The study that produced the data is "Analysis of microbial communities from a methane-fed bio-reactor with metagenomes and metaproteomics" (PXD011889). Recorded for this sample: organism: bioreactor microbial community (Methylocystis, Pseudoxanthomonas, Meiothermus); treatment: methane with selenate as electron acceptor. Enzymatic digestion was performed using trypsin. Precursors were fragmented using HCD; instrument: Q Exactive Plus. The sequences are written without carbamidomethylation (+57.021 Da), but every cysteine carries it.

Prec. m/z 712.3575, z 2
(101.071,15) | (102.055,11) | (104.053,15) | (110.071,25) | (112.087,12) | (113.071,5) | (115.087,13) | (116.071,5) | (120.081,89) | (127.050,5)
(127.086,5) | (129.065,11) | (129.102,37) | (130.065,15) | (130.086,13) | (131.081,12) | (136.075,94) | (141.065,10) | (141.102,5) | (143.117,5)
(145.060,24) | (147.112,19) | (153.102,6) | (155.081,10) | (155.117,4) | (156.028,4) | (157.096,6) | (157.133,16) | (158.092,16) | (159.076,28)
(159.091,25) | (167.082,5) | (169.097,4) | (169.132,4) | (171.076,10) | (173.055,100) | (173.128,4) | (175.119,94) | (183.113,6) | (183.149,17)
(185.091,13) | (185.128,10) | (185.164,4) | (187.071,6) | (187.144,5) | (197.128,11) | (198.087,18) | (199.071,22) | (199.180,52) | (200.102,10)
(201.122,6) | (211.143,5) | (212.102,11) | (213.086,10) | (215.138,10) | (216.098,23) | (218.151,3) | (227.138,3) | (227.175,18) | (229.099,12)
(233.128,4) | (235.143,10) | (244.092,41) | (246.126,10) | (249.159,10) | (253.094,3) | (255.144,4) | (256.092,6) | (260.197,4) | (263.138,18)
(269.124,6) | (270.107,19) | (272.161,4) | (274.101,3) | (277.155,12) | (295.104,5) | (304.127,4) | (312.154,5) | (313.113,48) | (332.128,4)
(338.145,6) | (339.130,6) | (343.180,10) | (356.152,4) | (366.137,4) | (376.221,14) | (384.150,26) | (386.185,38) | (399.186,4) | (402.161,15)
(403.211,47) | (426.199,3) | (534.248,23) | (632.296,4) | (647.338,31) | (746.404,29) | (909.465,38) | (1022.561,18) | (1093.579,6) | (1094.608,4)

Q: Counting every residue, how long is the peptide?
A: 13 residues.

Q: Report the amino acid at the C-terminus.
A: Arginine, symbol R.

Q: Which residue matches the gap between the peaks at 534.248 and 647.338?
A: Between the peaks lies a gap of 113.090, matching leucine or isoleucine (L/I), for which the residue mass is 113.084.

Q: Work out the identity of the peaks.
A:
m/z 101.071: int GA-CO
m/z 104.053: immonium M
m/z 112.087: immonium R-NH3
m/z 129.065: int GA
m/z 131.081: int AS-CO
m/z 136.075: immonium Y
m/z 141.065: int AS-H2O
m/z 145.060: a2+
m/z 157.133: int AL-CO
m/z 158.092: y1-NH3+
m/z 159.076: int AS
m/z 173.055: b2+
m/z 175.119: y1+
m/z 185.128: int AL
m/z 216.098: a3+
m/z 229.099: int MP
m/z 235.143: int YV-CO
m/z 244.092: b3+
m/z 249.159: int LY-CO
m/z 263.138: int YV
m/z 272.161: int SAL
m/z 277.155: int LY
m/z 313.113: b4-H2O+
m/z 376.221: int LYV
m/z 384.150: b5-H2O+
m/z 386.185: y3-NH3+
m/z 402.161: b5+
m/z 403.211: y3+
m/z 534.248: y4+
m/z 647.338: y5+
m/z 746.404: y6+
m/z 909.465: y7+
m/z 1093.579: y9+

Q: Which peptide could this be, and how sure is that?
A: DGASALYVLMPMR
Conf.: confident